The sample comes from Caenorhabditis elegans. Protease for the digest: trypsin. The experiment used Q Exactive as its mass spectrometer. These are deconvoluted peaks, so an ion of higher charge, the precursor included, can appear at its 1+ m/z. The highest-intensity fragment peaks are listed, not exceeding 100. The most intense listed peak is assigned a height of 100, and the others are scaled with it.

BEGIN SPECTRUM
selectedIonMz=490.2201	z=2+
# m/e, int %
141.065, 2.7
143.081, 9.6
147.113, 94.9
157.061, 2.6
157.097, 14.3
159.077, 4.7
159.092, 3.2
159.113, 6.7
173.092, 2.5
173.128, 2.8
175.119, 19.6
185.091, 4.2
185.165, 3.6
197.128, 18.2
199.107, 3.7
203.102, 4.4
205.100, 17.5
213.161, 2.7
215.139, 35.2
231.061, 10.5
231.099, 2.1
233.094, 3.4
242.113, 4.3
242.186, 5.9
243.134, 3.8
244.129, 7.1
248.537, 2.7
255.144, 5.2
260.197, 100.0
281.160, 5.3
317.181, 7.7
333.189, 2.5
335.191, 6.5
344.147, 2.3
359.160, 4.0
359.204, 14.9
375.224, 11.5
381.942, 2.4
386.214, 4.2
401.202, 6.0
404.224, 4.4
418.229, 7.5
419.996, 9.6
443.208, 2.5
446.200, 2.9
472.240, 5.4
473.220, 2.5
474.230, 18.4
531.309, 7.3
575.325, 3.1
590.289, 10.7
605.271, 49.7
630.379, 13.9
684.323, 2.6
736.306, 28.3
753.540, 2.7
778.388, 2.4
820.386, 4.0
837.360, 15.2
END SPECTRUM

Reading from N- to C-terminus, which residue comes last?
The residue is arginine (R).

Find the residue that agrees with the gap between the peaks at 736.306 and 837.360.
The gap is 101.054, which matches threonine (T), residue mass 101.048.

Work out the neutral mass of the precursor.
The calculation (m/z − 1.00728) × 2 returns 978.426 Da.

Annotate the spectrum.
175.119 y1 +R, 359.204 y3 +SP, 474.230 y4 +D, 605.271 y5 +M, 736.306 y6 +M, 837.360 y7 +T, 143.081 b2 +AA, 244.129 b3 +T, 255.144 y2-NH3

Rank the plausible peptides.
AATMMDSPR 99%